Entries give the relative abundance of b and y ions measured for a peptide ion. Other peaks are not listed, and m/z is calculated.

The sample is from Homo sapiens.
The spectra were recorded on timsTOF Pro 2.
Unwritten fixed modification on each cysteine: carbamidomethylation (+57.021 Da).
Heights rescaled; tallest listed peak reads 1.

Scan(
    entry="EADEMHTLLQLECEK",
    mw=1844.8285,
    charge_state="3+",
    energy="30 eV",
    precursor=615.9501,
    ions=[(407.655, 0.361, "b7++"), (436.186, 0.549, "y3"), (565.229, 0.604, "y4"), (678.313, 1.000, "y5"), (701.347, 0.329, "y11++"), (765.868, 0.400, "y12++"), (806.371, 0.608, "y6"), (814.304, 0.514, "b7"), (823.382, 0.581, "y13++"), (858.900, 0.337, "y14++"), (919.455, 0.674, "y7"), (927.388, 0.376, "b8"), (1032.539, 0.322, "y8"), (1040.472, 0.322, "b9"), (1133.587, 0.212, "y9"), (1168.530, 0.525, "b10"), (1270.646, 0.314, "y10")]
)

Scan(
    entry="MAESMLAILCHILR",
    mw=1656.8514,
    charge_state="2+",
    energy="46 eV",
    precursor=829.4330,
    ions=[(203.085, 0.532, "b2"), (332.127, 0.740, "b3"), (401.287, 0.638, "y3"), (419.159, 0.966, "b4"), (538.346, 0.902, "y4"), (550.200, 0.558, "b5"), (663.284, 0.579, "b6"), (698.377, 0.838, "y5"), (734.321, 0.277, "b7"), (811.461, 1.000, "y6"), (847.405, 0.264, "b8"), (924.545, 0.323, "y7"), (995.582, 0.906, "y8"), (1108.666, 0.766, "y9"), (1239.706, 0.204, "y10"), (1326.738, 0.417, "y11"), (1455.781, 0.408, "y12")]
)

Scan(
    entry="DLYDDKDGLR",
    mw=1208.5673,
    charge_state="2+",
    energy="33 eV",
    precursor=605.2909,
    ions=[(229.118, 0.096, "b2"), (288.203, 0.058, "y2"), (345.224, 0.248, "y3"), (392.182, 0.097, "b3"), (460.251, 0.185, "y4"), (507.209, 0.061, "b4"), (588.346, 0.376, "y5"), (703.373, 0.444, "y6"), (750.330, 0.075, "b6"), (818.400, 1.000, "y7"), (865.357, 0.063, "b7"), (922.379, 0.038, "b8"), (981.464, 0.389, "y8"), (1035.463, 0.033, "b9"), (1094.548, 0.061, "y9")]
)

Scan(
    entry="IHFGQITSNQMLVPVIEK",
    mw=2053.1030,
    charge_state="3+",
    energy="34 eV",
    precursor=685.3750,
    ions=[(276.155, 0.454, "y2"), (292.153, 0.486, "b5++"), (389.239, 0.550, "y3"), (398.219, 0.532, "b3"), (442.735, 1.000, "b8++"), (455.240, 0.519, "b4"), (499.756, 0.449, "b9++"), (563.786, 0.771, "b10++"), (583.299, 0.459, "b5"), (585.361, 0.913, "y5"), (585.831, 0.179, "y10++"), (629.306, 0.748, "b11++"), (629.347, 0.069, "y11++"), (684.429, 0.688, "y6"), (696.383, 0.312, "b6"), (797.430, 0.477, "b7"), (797.513, 0.385, "y7"), (884.462, 0.307, "b8"), (928.554, 0.284, "y8"), (954.506, 0.532, "b17++"), (998.505, 0.312, "b9"), (1056.612, 0.413, "y9"), (1126.564, 0.165, "b10"), (1358.735, 0.206, "y12"), (1370.688, 0.303, "b12")]
)

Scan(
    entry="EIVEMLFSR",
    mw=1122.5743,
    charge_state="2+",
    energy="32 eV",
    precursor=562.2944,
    ions=[(243.134, 0.387, "b2"), (342.202, 0.387, "b3"), (409.219, 0.205, "y3"), (471.245, 0.253, "b4"), (522.303, 0.240, "y4"), (653.344, 1.000, "y5"), (782.387, 0.997, "y6"), (881.455, 0.644, "y7"), (994.539, 0.291, "y8")]
)

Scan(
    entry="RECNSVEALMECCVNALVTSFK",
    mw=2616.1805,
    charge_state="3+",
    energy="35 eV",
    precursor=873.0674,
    ions=[(381.213, 0.427, "y3"), (440.250, 0.396, "y8++"), (473.706, 0.792, "b8++"), (482.261, 0.732, "y4"), (530.248, 0.488, "b9++"), (581.329, 0.835, "y5"), (595.768, 1.000, "b10++"), (647.257, 0.640, "b5"), (649.815, 0.768, "y11++"), (660.290, 0.750, "b11++"), (694.413, 0.445, "y6"), (714.336, 0.896, "y12++"), (746.325, 0.604, "b6"), (765.451, 0.195, "y7"), (875.368, 0.463, "b7"), (879.493, 0.354, "y8"), (946.405, 0.421, "b8"), (978.562, 0.537, "y9"), (1059.489, 0.567, "b9"), (1138.593, 0.445, "y10"), (1190.529, 0.408, "b10"), (1298.623, 0.530, "y11"), (1427.666, 0.055, "y12"), (1558.706, 0.683, "y13")]
)

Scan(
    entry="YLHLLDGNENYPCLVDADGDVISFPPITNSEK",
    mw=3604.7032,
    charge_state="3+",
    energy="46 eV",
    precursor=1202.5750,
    ions=[(414.214, 0.201, "b3"), (477.230, 0.295, "y4"), (578.278, 0.345, "y5"), (640.382, 0.235, "b5"), (788.415, 0.201, "y7"), (795.356, 0.401, "b13++"), (885.468, 1.000, "y8"), (901.433, 0.157, "b15++"), (958.946, 0.477, "b16++"), (1032.536, 0.116, "y9"), (1051.978, 0.298, "b18++"), (1119.568, 0.307, "y10"), (1137.552, 0.263, "y21++"), (1138.002, 0.370, "b20++"), (1169.559, 0.182, "b10"), (1187.536, 0.245, "b21++"), (1219.083, 0.389, "y22++"), (1232.652, 0.317, "y11"), (1287.594, 0.185, "b23++"), (1331.721, 0.288, "y12"), (1332.622, 0.119, "b11"), (1429.675, 0.266, "b12"), (1503.769, 0.141, "y14")]
)

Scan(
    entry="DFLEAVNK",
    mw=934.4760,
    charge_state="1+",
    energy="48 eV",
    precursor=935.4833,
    ions=[(263.103, 0.497, "b2"), (360.224, 0.644, "y3"), (376.187, 0.583, "b3"), (431.261, 0.589, "y4"), (505.229, 0.711, "b4"), (560.304, 1.000, "y5"), (576.266, 0.749, "b5"), (673.388, 0.319, "y6"), (675.335, 0.945, "b6"), (820.456, 0.749, "y7")]
)